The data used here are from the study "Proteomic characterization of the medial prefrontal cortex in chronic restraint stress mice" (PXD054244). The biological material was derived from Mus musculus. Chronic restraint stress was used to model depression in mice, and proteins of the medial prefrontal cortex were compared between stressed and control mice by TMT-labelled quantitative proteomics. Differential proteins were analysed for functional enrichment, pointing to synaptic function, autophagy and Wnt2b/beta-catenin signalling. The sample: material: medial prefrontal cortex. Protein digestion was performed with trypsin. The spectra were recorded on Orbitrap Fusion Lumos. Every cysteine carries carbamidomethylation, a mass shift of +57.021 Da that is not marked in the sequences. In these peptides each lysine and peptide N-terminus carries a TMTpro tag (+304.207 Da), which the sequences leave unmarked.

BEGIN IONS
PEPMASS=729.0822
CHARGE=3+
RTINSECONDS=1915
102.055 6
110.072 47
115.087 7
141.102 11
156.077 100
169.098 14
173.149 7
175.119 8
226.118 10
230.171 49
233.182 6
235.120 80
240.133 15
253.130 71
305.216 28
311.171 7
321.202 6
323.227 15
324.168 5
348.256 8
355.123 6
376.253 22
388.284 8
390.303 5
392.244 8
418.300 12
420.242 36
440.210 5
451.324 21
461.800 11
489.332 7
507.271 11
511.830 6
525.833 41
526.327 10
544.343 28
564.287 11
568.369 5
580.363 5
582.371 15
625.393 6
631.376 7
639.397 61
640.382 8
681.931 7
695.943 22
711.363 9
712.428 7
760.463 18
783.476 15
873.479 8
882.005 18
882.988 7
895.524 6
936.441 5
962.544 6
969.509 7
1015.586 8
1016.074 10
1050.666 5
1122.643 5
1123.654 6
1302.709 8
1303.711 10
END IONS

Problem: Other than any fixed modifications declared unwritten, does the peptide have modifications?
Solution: Nope.

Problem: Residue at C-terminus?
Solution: That is histidine (H).

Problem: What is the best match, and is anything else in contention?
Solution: KNAQLNIEQDVAPH, probability 0.99

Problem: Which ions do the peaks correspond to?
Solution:
| m/z | ion |
|---|---|
| 156.077 | y1 |
| 235.120 | y2-18 |
| 253.130 | y2 |
| 639.397 | b6^2 |
| 110.072 | Imm-H |
| 525.833 | b4^2 |
| 305.216 | intact tag |
| 695.943 | b7^2 |
| 760.463 | b8^2 |
| 882.005 | b10^2 |
| 582.371 | b5^2 |
| 169.098 | int. AP |
| 141.102 | int. AP-28 |
| 461.800 | b3^2 |
| 1015.586 | b13^2 |
| 102.055 | Imm-E |
| 1050.666 | b4 |
| 324.168 | y3 |